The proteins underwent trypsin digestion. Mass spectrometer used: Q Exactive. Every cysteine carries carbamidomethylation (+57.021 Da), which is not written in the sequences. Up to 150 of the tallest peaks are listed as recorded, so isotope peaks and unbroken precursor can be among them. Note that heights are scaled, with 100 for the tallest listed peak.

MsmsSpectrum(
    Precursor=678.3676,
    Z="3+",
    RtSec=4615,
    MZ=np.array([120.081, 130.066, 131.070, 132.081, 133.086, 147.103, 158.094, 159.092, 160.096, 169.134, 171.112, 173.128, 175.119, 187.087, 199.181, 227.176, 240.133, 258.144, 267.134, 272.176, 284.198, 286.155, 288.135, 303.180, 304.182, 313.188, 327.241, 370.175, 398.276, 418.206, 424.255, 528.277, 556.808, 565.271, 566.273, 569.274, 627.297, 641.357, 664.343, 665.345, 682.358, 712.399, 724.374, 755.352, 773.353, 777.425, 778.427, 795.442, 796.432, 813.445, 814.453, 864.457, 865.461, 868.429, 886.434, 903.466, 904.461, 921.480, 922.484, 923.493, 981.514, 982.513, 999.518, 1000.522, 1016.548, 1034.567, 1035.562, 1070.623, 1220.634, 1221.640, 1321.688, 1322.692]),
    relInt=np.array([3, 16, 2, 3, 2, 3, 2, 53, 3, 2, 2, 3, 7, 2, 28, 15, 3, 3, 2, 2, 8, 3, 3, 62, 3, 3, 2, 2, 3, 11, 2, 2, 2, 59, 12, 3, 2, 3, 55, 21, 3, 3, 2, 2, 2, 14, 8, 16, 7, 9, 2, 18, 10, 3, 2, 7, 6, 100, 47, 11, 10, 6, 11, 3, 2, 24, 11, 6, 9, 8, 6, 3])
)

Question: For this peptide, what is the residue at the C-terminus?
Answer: It is arginine (R).

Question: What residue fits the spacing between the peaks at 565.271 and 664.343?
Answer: The gap equals 99.072 and corresponds to valine (V), which has a residue mass of 99.068.

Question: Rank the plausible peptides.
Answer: ILGAASQATWLGSLVFDGAR
Posterior probability: 99%
Not ruled out: none in contention

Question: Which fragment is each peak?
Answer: 175.12 is y1 +R, 303.18 is y3 +GA, 418.21 is y4 +D, 565.27 is y5 +F, 664.34 is y6 +V, 777.43 is y7 +L, 864.46 is y8 +S, 921.48 is y9 +G, 1034.57 is y10 +L, 1220.63 is y11 +W, 1321.69 is y12 +T, 227.18 is b2 +IL, 284.20 is b3 +G, 641.36 is b7, 712.40 is b8 +A, 813.45 is b9 +T, 999.52 is b10 +W, 158.09 is y1-NH3, 286.16 is y3-NH3, 903.47 is y9-H2O, 1016.55 is y10-H2O, 795.44 is b9-H2O, 796.43 is b9-NH3, 981.51 is b10-H2O, 199.18 is a2, 171.11 is internal LG, 240.13 is internal LGS-H2O, 258.14 is internal LGS, 288.14 is internal TW, 313.19 is internal LGAA, 120.08 is immonium F, 159.09 is immonium W, 160.10 is immonium W 13C, 304.18 is y3 13C, 566.27 is y5 13C, 665.35 is y6 13C, 778.43 is y7 13C, 814.45 is b9 13C, 865.46 is y8 13C, 922.48 is y9 13C, 923.49 is y9 13C2, 982.51 is b10-H2O 13C, 1000.52 is b10 13C, 1035.56 is y10 13C, 1221.64 is y11 13C, 1322.69 is y12 13C

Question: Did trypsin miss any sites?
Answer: It has none.

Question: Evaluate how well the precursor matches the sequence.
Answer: The theoretical value, m/z 678.3653, yields a relative error of +3.3 ppm.